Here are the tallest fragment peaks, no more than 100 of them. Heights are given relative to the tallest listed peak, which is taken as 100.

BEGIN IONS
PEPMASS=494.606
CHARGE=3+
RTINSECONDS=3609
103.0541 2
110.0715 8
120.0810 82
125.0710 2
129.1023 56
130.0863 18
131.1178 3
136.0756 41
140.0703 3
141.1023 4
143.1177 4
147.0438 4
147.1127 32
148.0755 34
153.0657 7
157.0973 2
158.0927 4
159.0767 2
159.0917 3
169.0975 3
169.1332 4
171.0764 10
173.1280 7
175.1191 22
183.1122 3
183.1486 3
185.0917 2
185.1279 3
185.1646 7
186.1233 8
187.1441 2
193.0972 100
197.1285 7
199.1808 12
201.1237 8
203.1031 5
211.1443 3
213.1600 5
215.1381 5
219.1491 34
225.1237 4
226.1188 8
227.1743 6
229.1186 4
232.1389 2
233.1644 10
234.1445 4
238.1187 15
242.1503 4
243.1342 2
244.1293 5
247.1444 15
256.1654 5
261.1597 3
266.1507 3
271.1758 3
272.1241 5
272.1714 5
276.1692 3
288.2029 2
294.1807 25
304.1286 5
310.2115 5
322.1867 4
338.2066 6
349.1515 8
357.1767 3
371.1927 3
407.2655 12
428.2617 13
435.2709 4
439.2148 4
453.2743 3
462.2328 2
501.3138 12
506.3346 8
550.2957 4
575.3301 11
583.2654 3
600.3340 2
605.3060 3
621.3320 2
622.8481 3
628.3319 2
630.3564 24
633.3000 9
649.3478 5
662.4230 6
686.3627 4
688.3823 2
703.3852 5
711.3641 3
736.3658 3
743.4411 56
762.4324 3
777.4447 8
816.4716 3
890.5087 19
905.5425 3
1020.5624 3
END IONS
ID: (cam)-YQLDKDGVVLFK - likely, 75%
Observed mass: 1480.796 Da
Assignments: [(120.0810, "imm. F"), (129.1023, "y1-18"), (130.0863, "y1-17"), (136.0756, "imm. Y"), (147.1127, "y1"), (193.0972, "a1"), (256.1654, "int. GVV"), (272.1241, "int. DGV"), (276.1692, "y2-18"), (294.1807, "y2"), (349.1515, "b2"), (357.1767, "int. QLD"), (371.1927, "int. DGVV"), (407.2655, "y3"), (439.2148, "b7^2"), (453.2743, "y8^2"), (462.2328, "b3"), (506.3346, "y4"), (622.8481, "y11-17^2"), (662.4230, "y6"), (777.4447, "y7"), (905.5425, "y8"), (1020.5624, "y9")]

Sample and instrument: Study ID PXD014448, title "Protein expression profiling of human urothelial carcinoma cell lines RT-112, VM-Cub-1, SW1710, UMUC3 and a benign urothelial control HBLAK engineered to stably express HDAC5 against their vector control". Derived from Homo sapiens. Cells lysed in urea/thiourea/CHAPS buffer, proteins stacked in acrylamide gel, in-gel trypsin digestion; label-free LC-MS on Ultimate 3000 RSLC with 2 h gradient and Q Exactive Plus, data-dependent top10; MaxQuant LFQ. Cleavage enzyme: trypsin. How were the ions fragmented? By HCD.